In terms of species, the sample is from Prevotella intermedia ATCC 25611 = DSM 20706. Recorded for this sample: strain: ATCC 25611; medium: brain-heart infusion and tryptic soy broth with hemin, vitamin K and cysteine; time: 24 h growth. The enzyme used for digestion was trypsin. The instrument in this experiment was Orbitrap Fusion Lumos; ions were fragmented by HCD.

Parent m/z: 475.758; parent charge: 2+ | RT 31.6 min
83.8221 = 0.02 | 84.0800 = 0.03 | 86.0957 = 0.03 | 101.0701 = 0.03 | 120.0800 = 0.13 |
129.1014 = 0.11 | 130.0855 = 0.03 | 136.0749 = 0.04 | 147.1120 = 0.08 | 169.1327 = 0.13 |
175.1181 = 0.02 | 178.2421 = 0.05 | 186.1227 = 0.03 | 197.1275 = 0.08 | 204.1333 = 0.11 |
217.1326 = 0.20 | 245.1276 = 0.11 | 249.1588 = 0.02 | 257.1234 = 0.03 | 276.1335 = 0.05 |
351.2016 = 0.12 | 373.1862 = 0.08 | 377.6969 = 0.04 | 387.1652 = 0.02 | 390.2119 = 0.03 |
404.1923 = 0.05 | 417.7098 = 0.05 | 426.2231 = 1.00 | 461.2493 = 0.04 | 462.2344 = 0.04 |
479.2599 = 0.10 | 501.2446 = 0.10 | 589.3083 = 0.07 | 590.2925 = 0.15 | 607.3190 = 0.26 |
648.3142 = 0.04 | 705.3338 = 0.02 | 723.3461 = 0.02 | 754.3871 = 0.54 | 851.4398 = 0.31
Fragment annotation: 84.08 -> immonium K-NH3 | 101.07 -> immonium Q | 120.08 -> immonium F | 129.10 -> y1-H2O | 130.09 -> y1-NH3 | 147.11 -> y1 | 169.13 -> a2 | 186.12 -> y2-H2O | 197.13 -> b2 | 204.13 -> y2 | 217.13 -> internal-PF-CO | 245.13 -> internal-PF | 257.12 -> internal-QQ | 276.13 -> internal-FQ | 351.20 -> y3 | 373.19 -> internal-PFQ | 377.70 -> y6^2 | 404.19 -> internal-FQQ | 417.71 -> y7-NH3^2 | 426.22 -> y7^2 | 461.25 -> y4-H2O | 462.23 -> y4-NH3 | 479.26 -> y4 | 501.24 -> internal-PFQQ | 590.29 -> y5-NH3 | 607.32 -> y5 | 648.31 -> internal-PFQQF | 705.33 -> internal-PFQQFG | 754.39 -> y6 | 851.44 -> y7
Best match: VPFQQFGK (99%)
Modifications: none
Chemical formula: C46H67N11O11
Share of listed intensity explained: 93%
Bonds covered: 7 of 7
Observed mass: 949.501 Da
Stretches of unproven order: none